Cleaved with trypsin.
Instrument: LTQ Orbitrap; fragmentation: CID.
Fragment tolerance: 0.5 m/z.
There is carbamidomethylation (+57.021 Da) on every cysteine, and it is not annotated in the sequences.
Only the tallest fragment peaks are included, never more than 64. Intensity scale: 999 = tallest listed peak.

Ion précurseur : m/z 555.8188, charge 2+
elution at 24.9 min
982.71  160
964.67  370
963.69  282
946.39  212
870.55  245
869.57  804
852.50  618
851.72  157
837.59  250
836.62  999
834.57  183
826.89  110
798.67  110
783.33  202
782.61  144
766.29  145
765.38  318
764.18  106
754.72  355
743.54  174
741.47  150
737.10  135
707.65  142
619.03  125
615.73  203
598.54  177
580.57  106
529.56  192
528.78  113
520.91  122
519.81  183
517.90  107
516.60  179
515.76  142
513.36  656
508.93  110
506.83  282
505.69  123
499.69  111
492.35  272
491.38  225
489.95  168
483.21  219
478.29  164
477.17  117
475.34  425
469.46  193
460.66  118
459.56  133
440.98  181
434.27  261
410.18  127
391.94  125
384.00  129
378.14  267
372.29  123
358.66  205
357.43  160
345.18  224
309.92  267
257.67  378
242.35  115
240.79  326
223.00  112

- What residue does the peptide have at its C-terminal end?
  Lysine, K.

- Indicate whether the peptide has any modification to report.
  No, there is none to report.

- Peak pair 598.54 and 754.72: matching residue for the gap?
  The two peaks differ by 156.18; this matches arginine (R), residue mass 156.10.

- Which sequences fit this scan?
  - LKDRPPEQK (confidence 99%)

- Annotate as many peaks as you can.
  242.35,b2
357.43,b3
513.36,b4
598.54,y5
754.72,y6
836.62,b7
837.59,b7 13C
852.50,y7-NH3
869.57,y7
870.55,y7 13C
964.67,b8